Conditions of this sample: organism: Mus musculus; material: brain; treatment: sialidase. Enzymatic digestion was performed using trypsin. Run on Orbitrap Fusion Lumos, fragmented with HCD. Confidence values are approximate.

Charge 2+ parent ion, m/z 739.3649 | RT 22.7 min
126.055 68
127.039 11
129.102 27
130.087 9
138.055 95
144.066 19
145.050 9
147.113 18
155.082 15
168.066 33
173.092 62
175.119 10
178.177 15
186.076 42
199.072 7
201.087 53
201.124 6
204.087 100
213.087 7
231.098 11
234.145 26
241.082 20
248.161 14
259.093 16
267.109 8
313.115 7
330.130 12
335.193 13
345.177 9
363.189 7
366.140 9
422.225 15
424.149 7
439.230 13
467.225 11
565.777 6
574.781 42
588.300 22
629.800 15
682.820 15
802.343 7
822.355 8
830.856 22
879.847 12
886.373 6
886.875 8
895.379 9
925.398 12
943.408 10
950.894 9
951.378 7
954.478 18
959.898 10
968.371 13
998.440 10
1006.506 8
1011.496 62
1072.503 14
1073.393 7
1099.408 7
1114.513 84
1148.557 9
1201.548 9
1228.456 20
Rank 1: ISQ[Deamidated]HGGSSTSLSSTK
Confidence: 99%
Modified residues: deamidation on Q3
Calculated monoisotopic mass: 1476.7056 Da
Error: +6.5 ppm
Explained intensity: 23%
Bonds covered: 10 of 14
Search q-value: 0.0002
From protein: Serine/threonine-protein kinase DCLK1 (Dclk1, Q9JLM8)
Taxon: Mus musculus
Stretches of unproven order: G6-S10
Peak assignments:
126.055 68 ?
127.039 11 ?
129.102 27 y1-H2O+
130.087 9 y1-NH3+
138.055 95 ?
144.066 19 ?
145.050 9 ?
147.113 18 y1+
155.082 15 ?
168.066 33 ?
173.092 62 ?
175.119 10 ?
178.177 15 ?
186.076 42 ?
199.072 7 ?
201.087 53 ?
201.124 6 b2+
204.087 100 ?
213.087 7 ?
231.098 11 ?
234.145 26 ?
241.082 20 ?
248.161 14 y2+
259.093 16 ?
267.109 8 ?
313.115 7 ?
330.130 12 ?
335.193 13 y3+
345.177 9 ?
363.189 7 ?
366.140 9 ?
422.225 15 y4+
424.149 7 ?
439.230 13 a4+
467.225 11 b4+
565.777 6 y12-H2O++
574.781 42 y12++
588.300 22 ?
629.800 15 ?
682.820 15 y14++
802.343 7 ?
822.355 8 ?
830.856 22 ?
879.847 12 ?
886.373 6 ?
886.875 8 ?
895.379 9 ?
925.398 12 b10-H2O+
943.408 10 b10+
950.894 9 ?
951.378 7 ?
954.478 18 y10+
959.898 10 ?
968.371 13 ?
998.440 10 ?
1006.506 8 ?
1011.496 62 y11+
1072.503 14 ?
1073.393 7 ?
1099.408 7 ?
1114.513 84 ?
1148.557 9 y12+
1201.548 9 ?
1228.456 20 ?